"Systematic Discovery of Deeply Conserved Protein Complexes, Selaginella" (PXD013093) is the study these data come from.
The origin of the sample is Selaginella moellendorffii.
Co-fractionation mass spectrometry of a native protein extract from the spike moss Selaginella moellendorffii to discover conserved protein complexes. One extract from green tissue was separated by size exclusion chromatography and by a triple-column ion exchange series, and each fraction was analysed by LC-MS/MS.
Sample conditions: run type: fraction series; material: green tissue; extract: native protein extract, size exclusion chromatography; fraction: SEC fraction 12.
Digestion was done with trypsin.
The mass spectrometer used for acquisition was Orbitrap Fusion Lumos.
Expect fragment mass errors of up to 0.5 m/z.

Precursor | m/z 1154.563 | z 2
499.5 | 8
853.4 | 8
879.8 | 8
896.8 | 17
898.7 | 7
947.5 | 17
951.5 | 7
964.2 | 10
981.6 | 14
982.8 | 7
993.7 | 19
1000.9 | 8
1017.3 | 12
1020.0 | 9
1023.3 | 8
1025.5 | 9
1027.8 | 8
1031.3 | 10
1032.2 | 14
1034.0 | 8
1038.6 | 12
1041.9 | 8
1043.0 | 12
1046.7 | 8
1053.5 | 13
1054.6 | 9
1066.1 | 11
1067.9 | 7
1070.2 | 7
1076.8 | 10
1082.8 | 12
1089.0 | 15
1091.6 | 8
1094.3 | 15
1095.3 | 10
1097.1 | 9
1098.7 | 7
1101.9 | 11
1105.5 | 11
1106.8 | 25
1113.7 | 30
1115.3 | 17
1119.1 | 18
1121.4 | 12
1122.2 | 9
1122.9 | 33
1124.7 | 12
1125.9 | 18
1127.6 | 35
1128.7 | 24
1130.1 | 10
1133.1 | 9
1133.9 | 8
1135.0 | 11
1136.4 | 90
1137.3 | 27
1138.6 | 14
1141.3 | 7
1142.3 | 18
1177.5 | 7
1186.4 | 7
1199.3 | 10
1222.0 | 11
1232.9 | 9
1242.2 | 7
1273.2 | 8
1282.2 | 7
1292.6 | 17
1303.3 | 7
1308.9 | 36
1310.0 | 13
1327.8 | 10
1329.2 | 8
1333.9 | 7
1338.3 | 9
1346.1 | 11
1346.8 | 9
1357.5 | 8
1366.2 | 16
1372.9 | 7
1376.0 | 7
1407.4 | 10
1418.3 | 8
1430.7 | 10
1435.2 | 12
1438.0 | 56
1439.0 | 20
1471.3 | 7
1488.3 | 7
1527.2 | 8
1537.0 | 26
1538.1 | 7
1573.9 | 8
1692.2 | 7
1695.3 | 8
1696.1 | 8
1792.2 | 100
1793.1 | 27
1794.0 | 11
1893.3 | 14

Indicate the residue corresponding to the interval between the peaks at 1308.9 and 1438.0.
The residue matching the gap of 129.1 is glutamate (E), residue mass 129.0.

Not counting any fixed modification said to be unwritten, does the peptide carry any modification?
Negative.

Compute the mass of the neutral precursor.
Neutral mass: 2307.111 Da; formula: (m/z − 1.00728) × 2.

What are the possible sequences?
- SGLASTPSAVESDLNFDELEVK, firm

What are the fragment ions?
499.5	b6-H2O
879.8	y7
896.8	y16^2
982.8	b11-H2O
993.7	y8
1000.9	b11
1082.8	y20^2
1106.8	y9
1222.0	y10
1308.9	y11
1310.0	y11+i
1438.0	y12
1439.0	y12+i
1537.0	y13
1538.1	y13+i
1792.2	y16
1793.1	y16+i
1893.3	y17

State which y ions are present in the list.
y7, y8, y9, y10, y11, y12, y13, y16, y17 and y20.